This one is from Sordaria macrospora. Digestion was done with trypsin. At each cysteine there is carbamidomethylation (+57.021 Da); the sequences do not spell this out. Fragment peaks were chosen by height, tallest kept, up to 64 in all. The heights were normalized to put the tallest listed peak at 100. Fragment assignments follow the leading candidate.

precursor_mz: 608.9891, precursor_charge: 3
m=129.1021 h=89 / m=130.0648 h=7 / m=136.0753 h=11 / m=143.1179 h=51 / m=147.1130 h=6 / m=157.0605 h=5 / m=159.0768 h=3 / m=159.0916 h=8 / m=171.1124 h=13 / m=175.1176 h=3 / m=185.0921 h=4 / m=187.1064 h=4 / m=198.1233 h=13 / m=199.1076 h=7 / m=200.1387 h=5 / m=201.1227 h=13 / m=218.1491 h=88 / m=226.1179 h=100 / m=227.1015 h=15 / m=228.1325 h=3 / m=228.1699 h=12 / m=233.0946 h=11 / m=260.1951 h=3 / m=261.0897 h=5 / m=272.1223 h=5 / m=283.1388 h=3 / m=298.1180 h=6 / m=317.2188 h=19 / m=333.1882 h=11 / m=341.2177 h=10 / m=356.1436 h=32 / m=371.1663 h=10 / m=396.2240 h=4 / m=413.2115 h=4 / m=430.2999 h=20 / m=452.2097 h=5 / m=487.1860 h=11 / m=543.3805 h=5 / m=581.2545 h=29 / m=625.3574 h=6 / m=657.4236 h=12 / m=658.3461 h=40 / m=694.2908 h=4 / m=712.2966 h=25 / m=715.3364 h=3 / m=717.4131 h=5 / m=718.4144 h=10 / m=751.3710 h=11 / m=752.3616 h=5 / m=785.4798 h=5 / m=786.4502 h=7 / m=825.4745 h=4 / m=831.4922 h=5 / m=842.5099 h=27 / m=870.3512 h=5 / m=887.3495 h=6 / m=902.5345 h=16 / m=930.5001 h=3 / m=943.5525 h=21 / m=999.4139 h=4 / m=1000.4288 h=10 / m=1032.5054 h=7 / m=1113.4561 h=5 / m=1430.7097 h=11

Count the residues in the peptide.
Peptide length = 17 residues.

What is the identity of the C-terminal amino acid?
Alanine [A].

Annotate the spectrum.
  218.1491 y2 +KA
  317.2188 y3 +V
  430.2999 y4 +L
  543.3805 y5 +L
  657.4236 y6 +N
  785.4798 y7 +Q
  842.5099 y8 +G
  943.5525 y9 +T
  171.1124 b2 +GL
  396.2240 b4 +PQ
  751.3710 b7 +PEE
  200.1387 y2-H2O
  201.1227 y2-NH3
  825.4745 y8-NH3
  143.1179 a2
  341.2177 int. NLL
  356.1436 int. PEE
  413.2115 int. GQNL
  452.2097 int. PQPE
  487.1860 int. PEEM
  581.2545 int. PQPEE
  712.2966 int. PQPEEM

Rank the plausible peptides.
- GLPQPEEMTGQNLLVKA: 99%